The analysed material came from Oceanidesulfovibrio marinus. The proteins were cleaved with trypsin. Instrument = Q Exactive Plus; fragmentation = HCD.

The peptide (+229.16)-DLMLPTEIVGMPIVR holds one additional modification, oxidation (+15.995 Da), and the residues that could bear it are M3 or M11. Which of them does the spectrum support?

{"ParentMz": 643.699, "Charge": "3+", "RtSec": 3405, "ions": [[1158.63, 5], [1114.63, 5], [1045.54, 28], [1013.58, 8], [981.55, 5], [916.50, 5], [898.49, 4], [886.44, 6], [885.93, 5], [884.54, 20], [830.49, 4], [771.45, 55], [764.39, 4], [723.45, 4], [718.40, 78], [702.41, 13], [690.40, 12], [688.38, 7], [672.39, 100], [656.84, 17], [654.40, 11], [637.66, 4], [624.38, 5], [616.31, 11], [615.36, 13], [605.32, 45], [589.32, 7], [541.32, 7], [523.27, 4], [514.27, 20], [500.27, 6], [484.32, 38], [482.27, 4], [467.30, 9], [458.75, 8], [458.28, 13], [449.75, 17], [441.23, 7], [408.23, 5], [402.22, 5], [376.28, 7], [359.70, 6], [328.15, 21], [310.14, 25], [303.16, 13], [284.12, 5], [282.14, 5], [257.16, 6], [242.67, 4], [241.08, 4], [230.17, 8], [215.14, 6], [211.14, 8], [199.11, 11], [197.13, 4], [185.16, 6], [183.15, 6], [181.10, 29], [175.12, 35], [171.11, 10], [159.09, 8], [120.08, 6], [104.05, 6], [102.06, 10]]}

The modification lies on M3, hence (+229.16)-DLM(+15.99)LPTEIVGMPIVR. Supporting ion data: y(6) at 672.39, b(4) at 718.40 and y(7) at 771.45. Fit: M3, not M11.

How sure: almost certain
Fragment annotation: 672.39 (y(6)), 718.40 (b(4)), 771.45 (y(7)), 605.32 (b(3)), 484.32 (y(4)), 175.12 (y(1)), 181.10 (int PT-H2O), 1045.54 (b(7)), 310.14 (int PTE-H2O), 328.15 (int PTE), 884.54 (y(8)), 615.36 (y(5)), 458.28 (b(2)), 690.40 (a(4)), 199.11 (int PT), 654.40 (b(4)-CH4SO), 171.11 (int PT-CO), 102.06 (imm(E)), 467.30 (y(4)-NH3), 211.14 (int LP), 230.17 (cleaved tag), 1013.58 (y(9)), 441.23 (int LPTE), 541.32 (b(3)-CH4SO), 257.16 (y(2)-NH3), 104.05 (imm(M)), 183.15 (int LP-CO), 916.50 (b(6)), 1158.63 (b(8)), 1114.63 (y(10)), 981.55 (b(7)-CH4SO), 898.49 (b(6)-H2O), 242.67 (y(4)++)